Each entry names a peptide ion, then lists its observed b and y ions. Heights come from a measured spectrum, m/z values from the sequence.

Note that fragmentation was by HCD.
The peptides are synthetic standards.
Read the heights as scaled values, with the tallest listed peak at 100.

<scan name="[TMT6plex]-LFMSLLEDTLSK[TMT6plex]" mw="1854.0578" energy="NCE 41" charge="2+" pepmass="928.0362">
<msms>
  <ion mass_to_charge="343.25" height="100" annotation="b1"/>
  <ion mass_to_charge="376.28" height="42" annotation="y1"/>
  <ion mass_to_charge="463.31" height="49" annotation="y2"/>
  <ion mass_to_charge="490.32" height="74" annotation="b2"/>
  <ion mass_to_charge="576.39" height="17" annotation="y3"/>
  <ion mass_to_charge="621.36" height="43" annotation="b3"/>
  <ion mass_to_charge="677.44" height="37" annotation="y4"/>
  <ion mass_to_charge="708.40" height="58" annotation="b4"/>
  <ion mass_to_charge="792.47" height="15" annotation="y5"/>
  <ion mass_to_charge="821.48" height="32" annotation="b5"/>
  <ion mass_to_charge="921.51" height="12" annotation="y6"/>
  <ion mass_to_charge="934.56" height="15" annotation="b6"/>
  <ion mass_to_charge="1034.59" height="10" annotation="y7"/>
  <ion mass_to_charge="1063.61" height="8" annotation="b7"/>
  <ion mass_to_charge="1147.68" height="4" annotation="y8"/>
  <ion mass_to_charge="1178.63" height="14" annotation="b8"/>
  <ion mass_to_charge="1234.71" height="5" annotation="y9"/>
  <ion mass_to_charge="1279.68" height="3" annotation="b9"/>
  <ion mass_to_charge="1365.75" height="3" annotation="y10"/>
  <ion mass_to_charge="1512.82" height="2" annotation="y11"/>
</msms>
</scan>

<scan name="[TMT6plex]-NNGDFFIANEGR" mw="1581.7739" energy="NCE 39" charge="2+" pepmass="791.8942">
<msms>
  <ion mass_to_charge="175.12" height="47" annotation="y1"/>
  <ion mass_to_charge="232.14" height="77" annotation="y2"/>
  <ion mass_to_charge="344.21" height="28" annotation="b1"/>
  <ion mass_to_charge="361.18" height="12" annotation="y3"/>
  <ion mass_to_charge="458.26" height="14" annotation="b2"/>
  <ion mass_to_charge="475.23" height="11" annotation="y4"/>
  <ion mass_to_charge="515.28" height="9" annotation="b3"/>
  <ion mass_to_charge="546.26" height="24" annotation="y5"/>
  <ion mass_to_charge="630.30" height="100" annotation="b4"/>
  <ion mass_to_charge="659.35" height="11" annotation="y6"/>
  <ion mass_to_charge="777.37" height="73" annotation="b5"/>
  <ion mass_to_charge="806.42" height="15" annotation="y7"/>
  <ion mass_to_charge="924.44" height="77" annotation="b6"/>
  <ion mass_to_charge="953.48" height="77" annotation="y8"/>
  <ion mass_to_charge="1037.53" height="19" annotation="b7"/>
  <ion mass_to_charge="1068.51" height="7" annotation="y9"/>
  <ion mass_to_charge="1108.56" height="12" annotation="b8"/>
  <ion mass_to_charge="1125.53" height="14" annotation="y10"/>
  <ion mass_to_charge="1239.58" height="16" annotation="y11"/>
</msms>
</scan>

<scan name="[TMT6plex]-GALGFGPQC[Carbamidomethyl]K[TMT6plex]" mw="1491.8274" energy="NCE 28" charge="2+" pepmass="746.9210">
<msms>
  <ion mass_to_charge="287.19" height="27" annotation="b1"/>
  <ion mass_to_charge="358.23" height="84" annotation="b2"/>
  <ion mass_to_charge="376.28" height="48" annotation="y1"/>
  <ion mass_to_charge="409.72" height="5" annotation="y5(2+)"/>
  <ion mass_to_charge="471.31" height="100" annotation="b3"/>
  <ion mass_to_charge="483.26" height="4" annotation="y6(2+)"/>
  <ion mass_to_charge="511.77" height="3" annotation="y7(2+)"/>
  <ion mass_to_charge="528.33" height="53" annotation="b4"/>
  <ion mass_to_charge="536.31" height="34" annotation="y2"/>
  <ion mass_to_charge="568.31" height="5" annotation="y8(2+)"/>
  <ion mass_to_charge="603.83" height="3" annotation="y9(2+)"/>
  <ion mass_to_charge="675.40" height="56" annotation="b5"/>
  <ion mass_to_charge="732.42" height="34" annotation="b6"/>
  <ion mass_to_charge="761.42" height="37" annotation="y4"/>
  <ion mass_to_charge="818.44" height="57" annotation="y5"/>
  <ion mass_to_charge="829.48" height="1" annotation="b7"/>
  <ion mass_to_charge="957.54" height="9" annotation="b8"/>
  <ion mass_to_charge="965.51" height="15" annotation="y6"/>
  <ion mass_to_charge="1022.53" height="36" annotation="y7"/>
  <ion mass_to_charge="1135.61" height="15" annotation="y8"/>
</msms>
</scan>

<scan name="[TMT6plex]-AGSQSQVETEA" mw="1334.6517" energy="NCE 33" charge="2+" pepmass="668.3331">
<msms>
  <ion mass_to_charge="219.10" height="3" annotation="y2"/>
  <ion mass_to_charge="320.15" height="7" annotation="y3"/>
  <ion mass_to_charge="445.26" height="10" annotation="b3"/>
  <ion mass_to_charge="573.32" height="31" annotation="b4"/>
  <ion mass_to_charge="660.35" height="24" annotation="b5"/>
  <ion mass_to_charge="788.41" height="100" annotation="b6"/>
  <ion mass_to_charge="887.48" height="37" annotation="b7"/>
  <ion mass_to_charge="1016.52" height="31" annotation="b8"/>
  <ion mass_to_charge="1117.57" height="4" annotation="b9"/>
</msms>
</scan>

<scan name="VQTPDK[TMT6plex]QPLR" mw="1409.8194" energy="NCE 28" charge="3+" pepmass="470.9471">
<msms>
  <ion mass_to_charge="175.12" height="6" annotation="y1"/>
  <ion mass_to_charge="228.13" height="23" annotation="b2"/>
  <ion mass_to_charge="329.18" height="6" annotation="b3"/>
  <ion mass_to_charge="385.26" height="4" annotation="y3"/>
  <ion mass_to_charge="435.79" height="11" annotation="y5(2+)"/>
  <ion mass_to_charge="493.30" height="4" annotation="y6(2+)"/>
  <ion mass_to_charge="541.83" height="70" annotation="y7(2+)"/>
  <ion mass_to_charge="592.35" height="100" annotation="y8(2+)"/>
  <ion mass_to_charge="656.38" height="15" annotation="y9(2+)"/>
</msms>
</scan>

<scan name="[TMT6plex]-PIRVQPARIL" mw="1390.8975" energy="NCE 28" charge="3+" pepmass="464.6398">
<msms>
  <ion mass_to_charge="132.10" height="25" annotation="y1"/>
  <ion mass_to_charge="245.19" height="12" annotation="y2"/>
  <ion mass_to_charge="285.19" height="17" annotation="y5(2+)"/>
  <ion mass_to_charge="298.71" height="33" annotation="b3(2+)"/>
  <ion mass_to_charge="348.24" height="8" annotation="b4(2+)"/>
  <ion mass_to_charge="412.27" height="50" annotation="b5(2+)"/>
  <ion mass_to_charge="440.31" height="17" annotation="b2"/>
  <ion mass_to_charge="472.32" height="8" annotation="y4"/>
  <ion mass_to_charge="496.32" height="17" annotation="b7(2+)"/>
  <ion mass_to_charge="569.38" height="100" annotation="y5"/>
  <ion mass_to_charge="697.44" height="12" annotation="y6"/>
  <ion mass_to_charge="796.50" height="12" annotation="y7"/>
</msms>
</scan>

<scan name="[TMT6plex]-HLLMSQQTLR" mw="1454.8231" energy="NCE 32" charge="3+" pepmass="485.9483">
<msms>
  <ion mass_to_charge="175.12" height="35" annotation="y1"/>
  <ion mass_to_charge="184.12" height="1" annotation="b1(2+)"/>
  <ion mass_to_charge="240.66" height="19" annotation="b2(2+)"/>
  <ion mass_to_charge="288.20" height="12" annotation="y2"/>
  <ion mass_to_charge="297.20" height="26" annotation="b3(2+)"/>
  <ion mass_to_charge="362.72" height="6" annotation="b4(2+)"/>
  <ion mass_to_charge="367.23" height="74" annotation="b1"/>
  <ion mass_to_charge="389.25" height="19" annotation="y3"/>
  <ion mass_to_charge="406.24" height="3" annotation="b5(2+)"/>
  <ion mass_to_charge="480.31" height="100" annotation="b2"/>
  <ion mass_to_charge="517.31" height="40" annotation="y4"/>
  <ion mass_to_charge="584.82" height="6" annotation="b8(2+)"/>
  <ion mass_to_charge="593.40" height="68" annotation="b3"/>
  <ion mass_to_charge="641.36" height="7" annotation="b9(2+)"/>
  <ion mass_to_charge="645.37" height="34" annotation="y5"/>
  <ion mass_to_charge="724.44" height="12" annotation="b4"/>
  <ion mass_to_charge="732.40" height="63" annotation="y6"/>
  <ion mass_to_charge="811.47" height="4" annotation="b5"/>
  <ion mass_to_charge="863.44" height="43" annotation="y7"/>
  <ion mass_to_charge="976.52" height="4" annotation="y8"/>
</msms>
</scan>

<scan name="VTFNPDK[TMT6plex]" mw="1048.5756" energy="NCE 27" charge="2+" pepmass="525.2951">
<msms>
  <ion mass_to_charge="201.12" height="13" annotation="b2"/>
  <ion mass_to_charge="348.19" height="2" annotation="b3"/>
  <ion mass_to_charge="351.70" height="12" annotation="y4(2+)"/>
  <ion mass_to_charge="376.28" height="12" annotation="y1"/>
  <ion mass_to_charge="425.24" height="6" annotation="y5(2+)"/>
  <ion mass_to_charge="462.23" height="13" annotation="b4"/>
  <ion mass_to_charge="475.76" height="3" annotation="y6(2+)"/>
  <ion mass_to_charge="491.30" height="6" annotation="y2"/>
  <ion mass_to_charge="588.36" height="100" annotation="y3"/>
  <ion mass_to_charge="702.40" height="16" annotation="y4"/>
  <ion mass_to_charge="849.47" height="7" annotation="y5"/>
</msms>
</scan>

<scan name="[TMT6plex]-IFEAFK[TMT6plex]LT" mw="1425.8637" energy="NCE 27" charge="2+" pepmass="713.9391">
<msms>
  <ion mass_to_charge="343.25" height="51" annotation="b1"/>
  <ion mass_to_charge="490.32" height="17" annotation="b2"/>
  <ion mass_to_charge="590.41" height="8" annotation="y3"/>
  <ion mass_to_charge="597.87" height="45" annotation="b6(2+)"/>
  <ion mass_to_charge="619.37" height="29" annotation="b3"/>
  <ion mass_to_charge="654.41" height="100" annotation="b7(2+)"/>
  <ion mass_to_charge="690.40" height="16" annotation="b4"/>
  <ion mass_to_charge="737.48" height="15" annotation="y4"/>
  <ion mass_to_charge="808.51" height="27" annotation="y5"/>
  <ion mass_to_charge="837.47" height="10" annotation="b5"/>
  <ion mass_to_charge="937.56" height="18" annotation="y6"/>
  <ion mass_to_charge="1084.62" height="63" annotation="y7"/>
</msms>
</scan>

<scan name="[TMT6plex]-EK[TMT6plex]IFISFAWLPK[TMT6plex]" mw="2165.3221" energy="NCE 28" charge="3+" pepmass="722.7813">
<msms>
  <ion mass_to_charge="237.17" height="6" annotation="y2(2+)"/>
  <ion mass_to_charge="293.71" height="1" annotation="y3(2+)"/>
  <ion mass_to_charge="376.28" height="9" annotation="y1"/>
  <ion mass_to_charge="415.28" height="4" annotation="b3(2+)"/>
  <ion mass_to_charge="473.33" height="100" annotation="y2"/>
  <ion mass_to_charge="488.82" height="13" annotation="b4(2+)"/>
  <ion mass_to_charge="545.36" height="22" annotation="b5(2+)"/>
  <ion mass_to_charge="586.41" height="22" annotation="y3"/>
  <ion mass_to_charge="588.87" height="23" annotation="b6(2+)"/>
  <ion mass_to_charge="662.41" height="27" annotation="b7(2+)"/>
  <ion mass_to_charge="697.93" height="93" annotation="b8(2+)"/>
  <ion mass_to_charge="772.49" height="19" annotation="y4"/>
  <ion mass_to_charge="790.97" height="46" annotation="b9(2+)"/>
  <ion mass_to_charge="829.55" height="1" annotation="b3"/>
  <ion mass_to_charge="843.53" height="9" annotation="y5"/>
  <ion mass_to_charge="847.51" height="38" annotation="b10(2+)"/>
  <ion mass_to_charge="976.62" height="1" annotation="b4"/>
  <ion mass_to_charge="990.60" height="4" annotation="y6"/>
  <ion mass_to_charge="1077.63" height="6" annotation="y7"/>
  <ion mass_to_charge="1089.71" height="2" annotation="b5"/>
  <ion mass_to_charge="1176.74" height="2" annotation="b6"/>
  <ion mass_to_charge="1323.81" height="2" annotation="b7"/>
  <ion mass_to_charge="1394.84" height="7" annotation="b8"/>
  <ion mass_to_charge="1694.01" height="2" annotation="b10"/>
</msms>
</scan>

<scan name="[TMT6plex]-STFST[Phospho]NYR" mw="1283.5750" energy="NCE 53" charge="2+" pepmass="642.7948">
<msms>
  <ion mass_to_charge="175.12" height="100" annotation="y1"/>
  <ion mass_to_charge="317.20" height="43" annotation="b1"/>
  <ion mass_to_charge="338.18" height="13" annotation="y2"/>
  <ion mass_to_charge="418.25" height="70" annotation="b2"/>
  <ion mass_to_charge="452.23" height="6" annotation="y3"/>
  <ion mass_to_charge="565.32" height="18" annotation="b3"/>
  <ion mass_to_charge="652.35" height="4" annotation="b4"/>
</msms>
</scan>

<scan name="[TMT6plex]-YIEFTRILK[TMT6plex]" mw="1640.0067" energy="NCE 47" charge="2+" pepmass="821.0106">
<msms>
  <ion mass_to_charge="376.28" height="42" annotation="y1"/>
  <ion mass_to_charge="393.23" height="100" annotation="b1"/>
  <ion mass_to_charge="489.36" height="25" annotation="y2"/>
  <ion mass_to_charge="506.32" height="38" annotation="b2"/>
  <ion mass_to_charge="520.29" height="4" annotation="b6(2+)"/>
  <ion mass_to_charge="602.44" height="15" annotation="y3"/>
  <ion mass_to_charge="635.36" height="60" annotation="b3"/>
  <ion mass_to_charge="758.54" height="3" annotation="y4"/>
  <ion mass_to_charge="782.43" height="17" annotation="b4"/>
  <ion mass_to_charge="883.48" height="10" annotation="b5"/>
  <ion mass_to_charge="1006.66" height="5" annotation="y6"/>
  <ion mass_to_charge="1039.58" height="3" annotation="b6"/>
</msms>
</scan>

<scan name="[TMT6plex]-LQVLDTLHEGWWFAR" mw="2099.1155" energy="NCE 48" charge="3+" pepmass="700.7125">
<msms>
  <ion mass_to_charge="175.12" height="46" annotation="y1"/>
  <ion mass_to_charge="246.16" height="10" annotation="y2"/>
  <ion mass_to_charge="343.25" height="59" annotation="b1"/>
  <ion mass_to_charge="393.22" height="10" annotation="y3"/>
  <ion mass_to_charge="471.31" height="100" annotation="b2"/>
  <ion mass_to_charge="570.38" height="47" annotation="b3"/>
  <ion mass_to_charge="579.30" height="6" annotation="y4"/>
  <ion mass_to_charge="683.47" height="12" annotation="b4"/>
  <ion mass_to_charge="765.38" height="2" annotation="y5"/>
  <ion mass_to_charge="798.49" height="40" annotation="b5"/>
  <ion mass_to_charge="822.40" height="15" annotation="y6"/>
  <ion mass_to_charge="899.54" height="10" annotation="b6"/>
  <ion mass_to_charge="951.45" height="9" annotation="y7"/>
  <ion mass_to_charge="1012.62" height="2" annotation="b7"/>
  <ion mass_to_charge="1088.51" height="3" annotation="y8"/>
</msms>
</scan>

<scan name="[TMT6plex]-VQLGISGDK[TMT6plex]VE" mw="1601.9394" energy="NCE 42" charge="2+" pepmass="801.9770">
<msms>
  <ion mass_to_charge="329.24" height="88" annotation="b1"/>
  <ion mass_to_charge="457.30" height="100" annotation="b2"/>
  <ion mass_to_charge="570.38" height="28" annotation="b3"/>
  <ion mass_to_charge="604.39" height="59" annotation="y3"/>
  <ion mass_to_charge="627.40" height="53" annotation="b4"/>
  <ion mass_to_charge="678.92" height="7" annotation="b9(2+)"/>
  <ion mass_to_charge="719.41" height="5" annotation="y4"/>
  <ion mass_to_charge="728.45" height="2" annotation="b10(2+)"/>
  <ion mass_to_charge="740.49" height="19" annotation="b5"/>
  <ion mass_to_charge="776.44" height="14" annotation="y5"/>
  <ion mass_to_charge="827.52" height="8" annotation="b6"/>
  <ion mass_to_charge="863.47" height="26" annotation="y6"/>
  <ion mass_to_charge="884.54" height="3" annotation="b7"/>
  <ion mass_to_charge="976.55" height="4" annotation="y7"/>
  <ion mass_to_charge="999.57" height="23" annotation="b8"/>
  <ion mass_to_charge="1033.57" height="17" annotation="y8"/>
  <ion mass_to_charge="1146.66" height="8" annotation="y9"/>
  <ion mass_to_charge="1274.72" height="4" annotation="y10"/>
</msms>
</scan>